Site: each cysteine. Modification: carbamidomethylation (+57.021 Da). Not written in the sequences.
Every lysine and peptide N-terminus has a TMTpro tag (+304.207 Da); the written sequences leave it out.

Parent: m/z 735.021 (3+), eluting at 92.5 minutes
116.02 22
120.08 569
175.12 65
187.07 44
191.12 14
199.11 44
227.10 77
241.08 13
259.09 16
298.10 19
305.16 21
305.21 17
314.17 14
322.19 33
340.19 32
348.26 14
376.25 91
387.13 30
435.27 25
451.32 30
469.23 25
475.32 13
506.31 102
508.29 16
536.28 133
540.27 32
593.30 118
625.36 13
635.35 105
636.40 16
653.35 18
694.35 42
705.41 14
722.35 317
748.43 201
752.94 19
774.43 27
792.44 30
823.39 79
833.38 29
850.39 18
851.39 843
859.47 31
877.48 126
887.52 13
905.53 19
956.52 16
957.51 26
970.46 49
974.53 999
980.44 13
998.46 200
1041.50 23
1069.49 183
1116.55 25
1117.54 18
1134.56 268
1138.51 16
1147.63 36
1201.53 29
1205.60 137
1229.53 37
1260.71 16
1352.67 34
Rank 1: ACGEEFACPELEALFR (almost certain)
Modifications: only the fixed ones
Calculated mass: 2202.0410 Da
Protein's organism: Rattus norvegicus
Precursor neutral mass: 2202.041 Da
Order not fixed by the main ion series: none
Matched peaks: Imm-F = 120.08, y1 = 175.12, internal GE = 187.07, internal PE-CO = 199.11, internal PE = 227.10, internal EE-H2O = 241.08, internal EE = 259.09, y2-NH3 = 305.16, cleaved tag = 305.21, internal LEA = 314.17, y2 = 322.19, internal PEL = 340.19, a1 = 348.26, b1 = 376.25, internal CPE = 387.13, y3 = 435.27, internal PELE = 469.23, y4 = 506.31, a2 = 508.29, b2 = 536.28, internal PELEA = 540.27, b3 = 593.30, y5 = 635.35, internal PELEAL = 653.35, a4 = 694.35, b4 = 722.35, y6 = 748.43, a5 = 823.39, b5-H2O = 833.38, b5 = 851.39, y7-H2O = 859.47, y7 = 877.48, y8-H2O = 956.52, y8-NH3 = 957.51, a6 = 970.46, y8 = 974.53, b6-H2O = 980.44, b6 = 998.46, a7 = 1041.50, b7 = 1069.49, y9-H2O = 1116.55, y9-NH3 = 1117.54, y9 = 1134.56, a8 = 1201.53, y10 = 1205.60, b8 = 1229.53, y11 = 1352.67

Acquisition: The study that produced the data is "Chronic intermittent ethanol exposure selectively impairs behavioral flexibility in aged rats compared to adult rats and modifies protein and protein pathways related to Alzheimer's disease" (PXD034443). Sample from Rattus norvegicus. Protease: trypsin. Recorded on Q Exactive HF.